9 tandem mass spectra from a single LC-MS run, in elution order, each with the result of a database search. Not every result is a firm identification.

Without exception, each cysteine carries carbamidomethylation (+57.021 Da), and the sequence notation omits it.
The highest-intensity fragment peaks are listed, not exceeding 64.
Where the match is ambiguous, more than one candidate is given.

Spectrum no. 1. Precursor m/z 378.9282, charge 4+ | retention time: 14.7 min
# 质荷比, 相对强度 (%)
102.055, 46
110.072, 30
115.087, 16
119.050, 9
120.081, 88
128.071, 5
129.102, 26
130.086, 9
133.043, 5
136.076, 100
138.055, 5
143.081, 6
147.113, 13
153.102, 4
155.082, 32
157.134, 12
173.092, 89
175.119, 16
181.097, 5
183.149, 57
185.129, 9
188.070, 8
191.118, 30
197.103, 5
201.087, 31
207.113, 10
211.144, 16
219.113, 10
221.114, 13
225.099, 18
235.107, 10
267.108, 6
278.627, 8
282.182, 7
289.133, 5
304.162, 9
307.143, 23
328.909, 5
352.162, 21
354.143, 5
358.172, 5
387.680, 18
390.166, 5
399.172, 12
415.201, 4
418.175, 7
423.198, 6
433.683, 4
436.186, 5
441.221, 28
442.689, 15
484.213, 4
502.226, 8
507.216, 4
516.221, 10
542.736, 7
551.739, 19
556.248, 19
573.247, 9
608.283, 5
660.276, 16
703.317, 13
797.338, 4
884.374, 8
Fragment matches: 147.113 is y1, 307.143 is y2, 436.186 is y3, 573.247 is y4, 660.276 is y5, 797.338 is y6, 399.172 is y6 2+, 884.374 is y7, 442.689 is y7 2+, 516.221 is y8 2+, 551.739 is y9 2+, 608.283 is y10 2+, 328.909 is y11 4+, 201.087 is b2, 129.102 is y1-H2O, 130.086 is y1-NH3, 289.133 is y2-H2O, 418.175 is y3-H2O, 390.166 is y6-H2O 2+, 433.683 is y7-H2O 2+, 507.216 is y8-H2O 2+, 542.736 is y9-H2O 2+, 173.092 is a2, 282.182 is internal PLA, 354.143 is internal SHE, 102.055 is imm E, 110.072 is imm H, 120.081 is imm F, 133.043 is imm C(cam)
Proposed peptides:
#1 AEPLAFSHSHECK [0.99]
Share of listed intensity explained: 48%; From protein: Apolipoprotein B-100 (LOC106571178, A0A1S3M854); Protein positions: 1917-1929

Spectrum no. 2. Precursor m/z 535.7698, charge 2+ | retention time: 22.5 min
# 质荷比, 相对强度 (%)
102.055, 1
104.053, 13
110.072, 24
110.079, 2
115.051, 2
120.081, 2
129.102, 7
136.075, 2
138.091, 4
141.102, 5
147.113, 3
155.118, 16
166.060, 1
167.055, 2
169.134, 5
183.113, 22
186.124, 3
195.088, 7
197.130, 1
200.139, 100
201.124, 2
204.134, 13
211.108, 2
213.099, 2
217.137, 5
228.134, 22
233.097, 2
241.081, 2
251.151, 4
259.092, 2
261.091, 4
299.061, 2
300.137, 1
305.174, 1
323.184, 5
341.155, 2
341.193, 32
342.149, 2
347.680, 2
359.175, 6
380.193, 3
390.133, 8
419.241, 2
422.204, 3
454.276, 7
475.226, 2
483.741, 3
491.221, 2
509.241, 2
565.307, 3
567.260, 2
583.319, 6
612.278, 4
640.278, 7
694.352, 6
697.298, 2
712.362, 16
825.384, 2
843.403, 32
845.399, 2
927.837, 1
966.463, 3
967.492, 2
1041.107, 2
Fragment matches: 147.113 is y1, 204.134 is y2, 341.193 is y3, 454.276 is y4, 583.319 is y5, 712.362 is y6, 843.403 is y7, 422.204 is y7 2+, 228.134 is b2, 359.175 is b3, 129.102 is y1-H2O, 186.124 is y2-H2O, 323.184 is y3-H2O, 565.307 is y5-H2O, 694.352 is y6-H2O, 347.680 is y6-H2O 2+, 825.384 is y7-H2O, 211.108 is b2-NH3, 342.149 is b3-NH3, 200.139 is a2, 195.088 is internal HG, 233.097 is internal ME-CO, 241.081 is internal EE-H2O, 251.151 is internal IH, 259.092 is internal EE, 261.091 is internal ME, 380.193 is internal EIH, 390.133 is internal MEE, 102.055 is imm E, 104.053 is imm M, 110.072 is imm H
Proposed peptides:
#1 NLMEEIHGK [0.99]
Share of listed intensity explained: 75%; From protein: C3/C5 convertase (LOC106569366, A0ABM3CUK0); Protein positions: 395-403

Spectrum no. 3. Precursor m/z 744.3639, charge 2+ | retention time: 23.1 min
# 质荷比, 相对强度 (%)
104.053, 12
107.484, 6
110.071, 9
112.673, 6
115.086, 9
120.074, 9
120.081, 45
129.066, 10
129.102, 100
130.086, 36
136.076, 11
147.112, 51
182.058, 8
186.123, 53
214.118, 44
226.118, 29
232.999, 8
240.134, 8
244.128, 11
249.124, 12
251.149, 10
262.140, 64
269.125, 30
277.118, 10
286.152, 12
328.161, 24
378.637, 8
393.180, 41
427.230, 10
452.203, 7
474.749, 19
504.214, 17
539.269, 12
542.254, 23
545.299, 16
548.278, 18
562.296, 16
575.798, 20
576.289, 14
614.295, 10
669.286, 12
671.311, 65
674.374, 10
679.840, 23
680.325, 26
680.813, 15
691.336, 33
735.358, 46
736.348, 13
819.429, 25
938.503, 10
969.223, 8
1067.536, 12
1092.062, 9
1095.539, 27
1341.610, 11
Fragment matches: 147.112 is y1, 262.140 is y2, 393.180 is y3, 669.286 is y5, 679.840 is y10 2+, 286.152 is b2, 562.296 is b4, 691.336 is b5, 819.429 is b6, 1095.539 is b8, 548.278 is b8 2+, 1341.610 is b10, 671.311 is b10 2+, 129.102 is y1-H2O, 130.086 is y1-NH3, 244.128 is y2-H2O, 504.214 is y4-H2O, 269.125 is b2-NH3, 474.749 is b7-H2O 2+, 539.269 is b8-H2O 2+, 735.358 is p-H2O 2+, 249.124 is internal FE-CO, 277.118 is internal FE, 104.053 is imm M, 120.081 is imm F, 136.076 is imm Y
Proposed peptides:
#1 ERYIEKFEMDK [0.99]
Share of listed intensity explained: 63%

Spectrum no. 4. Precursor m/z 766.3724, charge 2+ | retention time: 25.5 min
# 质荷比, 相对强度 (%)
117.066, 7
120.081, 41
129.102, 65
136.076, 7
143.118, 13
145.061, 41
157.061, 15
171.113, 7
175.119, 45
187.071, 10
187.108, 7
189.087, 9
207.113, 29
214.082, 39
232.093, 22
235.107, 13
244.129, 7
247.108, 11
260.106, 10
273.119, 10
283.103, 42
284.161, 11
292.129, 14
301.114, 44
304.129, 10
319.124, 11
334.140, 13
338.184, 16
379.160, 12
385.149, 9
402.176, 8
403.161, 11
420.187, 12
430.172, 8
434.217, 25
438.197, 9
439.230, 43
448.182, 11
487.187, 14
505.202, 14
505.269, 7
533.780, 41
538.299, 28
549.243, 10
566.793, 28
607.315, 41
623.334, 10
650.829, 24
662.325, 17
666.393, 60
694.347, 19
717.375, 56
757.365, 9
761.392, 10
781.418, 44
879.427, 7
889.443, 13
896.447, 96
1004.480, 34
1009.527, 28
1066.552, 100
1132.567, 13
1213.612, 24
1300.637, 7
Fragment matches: 175.119 is y1, 338.184 is y2, 439.230 is y3, 538.299 is y4, 666.393 is y5, 781.418 is y6, 896.447 is y7, 1009.527 is y8, 505.269 is y8 2+, 1066.552 is y9, 533.780 is y9 2+, 1213.612 is y10, 607.315 is y10 2+, 650.829 is y11 2+, 694.347 is y12 2+, 145.061 is b2, 232.093 is b3, 319.124 is b4, 879.427 is y7-NH3, 214.082 is b3-H2O, 301.114 is b4-H2O, 448.182 is b5-H2O, 505.202 is b6-H2O, 117.066 is a2, 757.365 is p-H2O 2+, 143.118 is internal GI-CO, 171.113 is internal GI, 207.113 is internal SF-CO, 235.107 is internal SF, 244.129 is internal DK, 292.129 is internal SFG, 379.160 is internal GSSF, 120.081 is imm F, 136.076 is imm Y
Proposed peptides:
#1 SGSSFGIDDKVTYR [0.95]
Share of listed intensity explained: 65%; From protein: C3/C5 convertase (LOC106602980, A0A1S3RH23); Protein positions: 172-185

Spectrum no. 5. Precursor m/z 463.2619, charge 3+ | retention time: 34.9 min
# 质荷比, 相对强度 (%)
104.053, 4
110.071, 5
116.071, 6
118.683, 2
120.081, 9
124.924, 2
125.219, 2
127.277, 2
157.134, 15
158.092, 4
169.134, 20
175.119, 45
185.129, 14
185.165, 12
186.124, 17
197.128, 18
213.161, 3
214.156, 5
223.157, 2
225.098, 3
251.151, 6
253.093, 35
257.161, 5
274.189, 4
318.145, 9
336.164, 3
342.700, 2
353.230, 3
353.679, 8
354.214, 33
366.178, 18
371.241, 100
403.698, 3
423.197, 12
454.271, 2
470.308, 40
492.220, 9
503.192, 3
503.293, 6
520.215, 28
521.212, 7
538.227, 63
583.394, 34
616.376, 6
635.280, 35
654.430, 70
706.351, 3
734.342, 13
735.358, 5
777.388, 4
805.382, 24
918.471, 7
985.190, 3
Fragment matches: 175.119 is y1, 274.189 is y2, 371.241 is y3, 186.124 is y3 2+, 470.308 is y4, 583.394 is y5, 654.430 is y6, 253.093 is b2, 366.178 is b3, 423.197 is b4, 538.227 is b5, 635.280 is b6, 318.145 is b6 2+, 734.342 is b7, 805.382 is b8, 918.471 is b9, 158.092 is y1-NH3, 257.161 is y2-NH3, 353.230 is y3-H2O, 354.214 is y3-NH3, 503.293 is y10-NH3 2+, 520.215 is b5-H2O, 225.098 is a2, 706.351 is a7, 777.388 is a8, 157.134 is internal AL-CO, 169.134 is internal PV-CO, 185.129 is internal AL, 185.165 is internal LV-CO, 197.128 is internal PV, 213.161 is internal LV, 223.157 is internal HL-CO, 251.151 is internal HL, 110.071 is imm H
Proposed peptides:
#1 DHLGDPVALVPVR [0.99]
Share of listed intensity explained: 89%; From protein: Complement C5 isoform X1 (c5, A0A1S3PRG9); Protein positions: 375-387

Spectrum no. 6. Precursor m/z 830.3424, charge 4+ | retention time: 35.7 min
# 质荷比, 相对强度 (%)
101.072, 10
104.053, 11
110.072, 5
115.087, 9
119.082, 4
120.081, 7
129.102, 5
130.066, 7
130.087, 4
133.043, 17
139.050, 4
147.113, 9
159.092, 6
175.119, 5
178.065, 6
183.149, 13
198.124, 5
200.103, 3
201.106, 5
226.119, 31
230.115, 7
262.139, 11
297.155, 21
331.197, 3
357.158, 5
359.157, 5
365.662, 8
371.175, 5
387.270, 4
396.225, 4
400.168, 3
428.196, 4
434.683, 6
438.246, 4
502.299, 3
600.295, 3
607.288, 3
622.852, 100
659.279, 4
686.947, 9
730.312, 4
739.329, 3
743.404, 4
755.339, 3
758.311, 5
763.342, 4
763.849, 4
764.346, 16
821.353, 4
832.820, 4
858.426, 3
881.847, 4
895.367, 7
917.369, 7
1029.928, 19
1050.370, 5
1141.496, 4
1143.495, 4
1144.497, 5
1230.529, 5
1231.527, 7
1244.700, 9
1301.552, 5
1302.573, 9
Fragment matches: 147.113 is y1, 438.246 is y4, 758.311 is y6, 895.367 is y7, 1141.496 is y9, 881.847 is y14 2+, 917.369 is y15 2+, 1029.928 is y17 2+, 686.947 is y17 3+, 230.115 is b2, 359.157 is b3, 659.279 is b6, 730.312 is b7, 1050.370 is b9, 129.102 is y1-H2O, 130.087 is y1-NH3, 297.155 is internal PQA, 371.175 is internal CPL, 396.225 is internal PQAV, 101.072 is imm Q, 110.072 is imm H, 120.081 is imm F, 133.043 is imm C(cam), 159.092 is imm W
Proposed peptides:
#1 TQEGGWACCPLPQAVCCSDFVHCCPHGK [0.90]
Share of listed intensity explained: 34%

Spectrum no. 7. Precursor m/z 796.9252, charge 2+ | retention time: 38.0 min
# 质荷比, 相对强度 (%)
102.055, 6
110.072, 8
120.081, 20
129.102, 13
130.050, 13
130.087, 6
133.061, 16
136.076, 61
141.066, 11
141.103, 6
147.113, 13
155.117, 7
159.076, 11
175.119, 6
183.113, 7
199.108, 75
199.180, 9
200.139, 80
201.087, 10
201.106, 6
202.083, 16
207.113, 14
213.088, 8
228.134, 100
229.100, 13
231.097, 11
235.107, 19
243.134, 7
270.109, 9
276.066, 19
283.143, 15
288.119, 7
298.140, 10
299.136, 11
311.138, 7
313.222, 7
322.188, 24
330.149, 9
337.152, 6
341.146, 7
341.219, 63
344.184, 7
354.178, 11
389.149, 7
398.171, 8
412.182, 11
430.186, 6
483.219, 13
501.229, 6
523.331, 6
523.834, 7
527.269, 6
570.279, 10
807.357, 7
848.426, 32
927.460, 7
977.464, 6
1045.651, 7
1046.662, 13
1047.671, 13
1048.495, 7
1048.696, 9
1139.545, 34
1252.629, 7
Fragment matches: 147.113 is y1, 527.269 is y4, 927.460 is y8, 1139.545 is y10, 570.279 is y10 2+, 1252.629 is y11, 228.134 is b2, 341.219 is b3, 129.102 is y1-H2O, 130.087 is y1-NH3, 200.139 is a2, 313.222 is a3, 102.055 is imm E, 110.072 is imm H
Proposed peptides:
#1 NIIIPDVETAGHWK [0.90]
Share of listed intensity explained: 36%; From protein: Complement C4-B (LOC106581002, A0A1S3NRS7); Protein positions: 193-206

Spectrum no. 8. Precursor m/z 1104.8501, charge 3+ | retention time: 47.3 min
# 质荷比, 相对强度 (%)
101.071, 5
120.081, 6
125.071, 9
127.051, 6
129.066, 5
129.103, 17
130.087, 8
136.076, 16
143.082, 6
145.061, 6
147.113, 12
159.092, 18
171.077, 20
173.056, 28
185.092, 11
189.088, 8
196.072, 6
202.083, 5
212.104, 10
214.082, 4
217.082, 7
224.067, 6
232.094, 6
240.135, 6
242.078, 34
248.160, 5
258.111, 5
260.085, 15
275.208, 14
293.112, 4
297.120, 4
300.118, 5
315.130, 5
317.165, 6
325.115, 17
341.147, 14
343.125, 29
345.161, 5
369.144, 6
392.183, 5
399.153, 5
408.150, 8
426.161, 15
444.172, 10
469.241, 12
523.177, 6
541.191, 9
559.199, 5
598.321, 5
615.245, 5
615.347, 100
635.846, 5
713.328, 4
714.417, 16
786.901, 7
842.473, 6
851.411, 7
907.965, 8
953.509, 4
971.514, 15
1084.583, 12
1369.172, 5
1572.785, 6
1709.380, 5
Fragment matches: 147.113 is y1, 275.208 is y2, 615.347 is y5, 714.417 is y6, 842.473 is y7, 971.514 is y8, 1084.583 is y9, 635.846 is y10 2+, 1572.785 is y13, 786.901 is y13 2+, 851.411 is y14 2+, 907.965 is y15 2+, 173.056 is b2, 260.085 is b3, 129.103 is y1-H2O, 130.087 is y1-NH3, 598.321 is y5-NH3, 953.509 is y8-H2O, 242.078 is b3-H2O, 343.125 is b4-H2O, 444.172 is b5-H2O, 559.199 is b6-H2O, 145.061 is a2, 232.094 is a3, 171.077 is internal ST-H2O, 189.088 is internal ST, 202.083 is internal SN, 212.104 is internal PN, 217.082 is internal TD, 258.111 is internal EQ, 341.147 is internal PNE, 469.241 is internal PNEK, 101.071 is imm Q, 136.076 is imm Y, 159.092 is imm W
Proposed peptides:
#1 DGSTTDSNGQMQYLLESNTWIEQVPNEKK [0.90]
Share of listed intensity explained: 72%; From protein: Complement C4 (LOC106573398, A0ABM3EVL7); Protein positions: 1669-1697

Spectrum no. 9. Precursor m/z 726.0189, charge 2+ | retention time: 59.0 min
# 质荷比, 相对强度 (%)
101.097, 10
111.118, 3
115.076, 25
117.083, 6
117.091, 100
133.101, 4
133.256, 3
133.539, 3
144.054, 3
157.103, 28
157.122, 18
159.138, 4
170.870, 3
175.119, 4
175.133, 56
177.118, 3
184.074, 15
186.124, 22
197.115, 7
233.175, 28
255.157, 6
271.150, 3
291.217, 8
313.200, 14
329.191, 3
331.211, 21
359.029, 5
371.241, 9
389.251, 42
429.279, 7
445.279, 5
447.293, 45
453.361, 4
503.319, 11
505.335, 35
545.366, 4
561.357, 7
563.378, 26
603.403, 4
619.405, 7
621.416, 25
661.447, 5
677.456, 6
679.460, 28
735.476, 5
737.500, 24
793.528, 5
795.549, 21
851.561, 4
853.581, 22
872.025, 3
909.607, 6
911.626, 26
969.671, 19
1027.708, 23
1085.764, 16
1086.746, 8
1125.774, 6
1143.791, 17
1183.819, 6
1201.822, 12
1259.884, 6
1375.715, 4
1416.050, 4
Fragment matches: -
Proposed peptides: unassigned

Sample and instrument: The sample originates from Salmo salar. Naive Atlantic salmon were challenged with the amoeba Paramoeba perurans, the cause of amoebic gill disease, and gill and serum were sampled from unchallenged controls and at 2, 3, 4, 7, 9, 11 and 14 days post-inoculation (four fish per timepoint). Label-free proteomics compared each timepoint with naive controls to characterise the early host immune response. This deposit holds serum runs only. Conditions of this sample: material: blood serum. The protein sample was treated with trypsin for digestion. These are HCD spectra acquired on Q Exactive.